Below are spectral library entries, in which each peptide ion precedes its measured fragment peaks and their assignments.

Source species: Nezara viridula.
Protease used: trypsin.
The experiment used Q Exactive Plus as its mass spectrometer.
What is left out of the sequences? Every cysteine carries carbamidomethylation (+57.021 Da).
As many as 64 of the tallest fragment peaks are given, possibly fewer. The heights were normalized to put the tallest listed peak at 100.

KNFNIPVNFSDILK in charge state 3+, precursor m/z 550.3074
120.08;51 [imm(F)]
129.10;12 [y1-H2O]
130.09;3 [y1-NH3]
133.09;2
136.08;19
147.11;10 [y1]
166.09;16
169.13;22 [internal PV-CO]
197.13;10 [internal PV]
234.12;7 [internal NF-CO]
245.09;4
246.08;5
260.20;8 [y2]
262.12;13 [internal NF]
263.10;10
280.13;12
283.14;18
295.18;4
309.16;4
311.14;4
311.17;8 [internal PVN]
316.15;2 [internal SDI]
327.17;8
350.14;2 [internal FSD]
373.28;4 [y3]
376.16;2 [internal NFN]
398.20;15
435.22;3
459.24;2
464.18;10 [internal NFSD]
470.20;4
487.23;25 [b4-NH3]
488.30;3 [y4]
504.25;18 [b4]
508.27;3 [y9-NH3++]
511.29;4
516.79;4 [y9++]
575.34;17 [y5]
583.29;2
589.34;9 [a5]
600.31;22 [b5-NH3]
617.34;100 [b5]
625.33;4
626.32;7
660.30;4 [internal PVNFSD]
673.32;2
708.33;11
722.40;16 [y6]
813.47;7 [b7]
819.42;9 [y7-NH3]
836.45;53 [y7]
838.45;4
918.49;3 [y8-NH3]
935.51;11 [y8]
1015.54;3 [y9-NH3]
1032.57;12 [y9]
Estimated confidence: confident, 99%

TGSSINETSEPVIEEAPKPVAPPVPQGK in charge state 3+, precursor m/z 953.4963
204.13;7 [y2]
226.12;9 [internal PQ]
226.15;11 [internal PK]
228.10;6 [b3-H2O]
244.09;11 [internal NE]
246.11;11 [b3]
297.12;15
315.13;43 [b4-H2O]
333.14;15 [b4]
400.22;22
410.20;16
418.23;21 [a5]
428.21;31 [b5-H2O]
429.25;100 [y4]
446.22;10 [b5]
493.31;7 [internal PKPVA]
525.23;7
542.26;6 [b6-H2O]
543.24;10 [b6-NH3]
560.26;6 [b6]
568.30;7 [internal PVIEE]
607.86;7 [y12++]
639.34;8
654.27;10
671.30;8 [b7-H2O]
672.29;9 [b7-NH3]
689.31;12 [b7]
722.42;53 [y7]
772.93;6
786.49;11
793.45;13 [y8]
828.97;6 [y16++]
829.47;7 [y16++ 13C]
927.03;63 [y18++]
941.82;9
947.50;10 [p-H2O+++]
988.42;7 [b10-H2O]
989.58;26 [y10]
991.55;21 [y19++]
1035.07;57 [y20++]
1085.59;65 [y21++]
1131.65;6
1141.11;7 [y22-H2O++]
1150.11;27 [y22++]
1198.13;5 [y23-H2O++]
1198.62;16 [y23-NH3++]
1199.60;10
1207.14;76 [y23++]
1214.72;37 [y12]
1263.68;9 [y24++]
1264.17;16 [y24++ 13C]
1285.76;11 [y13]
1414.81;6 [y14]
1415.81;7 [y14 13C]
1424.81;11
1543.85;13 [y15]
1640.90;6
1656.94;6 [y16]
1691.87;6
1741.94;9
1742.93;6
1853.06;8 [y18]
1854.04;8
1985.01;9
Estimated confidence: confident, 99%